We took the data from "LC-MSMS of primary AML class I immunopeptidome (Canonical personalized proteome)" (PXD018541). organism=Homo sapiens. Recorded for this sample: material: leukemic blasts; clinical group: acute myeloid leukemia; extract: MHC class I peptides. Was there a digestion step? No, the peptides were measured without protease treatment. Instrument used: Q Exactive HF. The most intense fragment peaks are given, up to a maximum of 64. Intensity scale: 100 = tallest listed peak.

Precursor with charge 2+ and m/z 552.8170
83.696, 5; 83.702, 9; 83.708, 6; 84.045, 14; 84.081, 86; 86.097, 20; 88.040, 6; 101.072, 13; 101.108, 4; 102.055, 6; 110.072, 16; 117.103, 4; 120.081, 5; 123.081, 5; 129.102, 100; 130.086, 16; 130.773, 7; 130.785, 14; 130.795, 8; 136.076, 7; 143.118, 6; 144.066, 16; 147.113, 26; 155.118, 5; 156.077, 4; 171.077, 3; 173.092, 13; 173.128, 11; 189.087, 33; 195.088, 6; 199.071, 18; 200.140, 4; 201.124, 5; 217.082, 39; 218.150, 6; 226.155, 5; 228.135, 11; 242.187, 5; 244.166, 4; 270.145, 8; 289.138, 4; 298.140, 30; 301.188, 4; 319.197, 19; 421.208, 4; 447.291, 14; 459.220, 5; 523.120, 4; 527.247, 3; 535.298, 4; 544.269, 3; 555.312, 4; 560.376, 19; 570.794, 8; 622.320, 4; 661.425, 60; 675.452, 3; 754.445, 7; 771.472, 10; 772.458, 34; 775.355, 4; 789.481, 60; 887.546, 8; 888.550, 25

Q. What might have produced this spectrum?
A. DTVQTLKTAK
Est. probability: 0.99
Also possible: none close

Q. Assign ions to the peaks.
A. {"y1-H2O": 129.10, "imm K-NH3": 84.08, "y6": 661.43, "y7": 789.48, "b2": 217.08, "y7-NH3": 772.46, "a2": 189.09, "b3-H2O": 298.14, "y1": 147.11, "y8": 888.55, "imm L/I": 86.10, "y3": 319.20, "y5": 560.38, "b2-H2O": 199.07, "y1-NH3": 130.09, "imm Q-NH3": 84.05, "y4": 447.29, "internal TA": 173.09, "imm Q": 101.07, "internal VQ": 228.14, "y7-H2O": 771.47, "y2": 218.15, "a1": 88.04, "y2-NH3": 201.12, "internal LK": 242.19, "imm K": 101.11, "y3-H2O": 301.19, "y2-H2O": 200.14, "b5-H2O": 527.25}

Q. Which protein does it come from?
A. S1 RNA-binding domain-containing protein 1 (SRBD1, Q8N5C6), residues 106 to 115.

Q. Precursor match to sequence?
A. A theoretical m/z of 552.8166 puts the error at +0.7 ppm.

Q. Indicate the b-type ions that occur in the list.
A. b2.

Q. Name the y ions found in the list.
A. y1, y2, y3, y4, y5, y6, y7 and y8.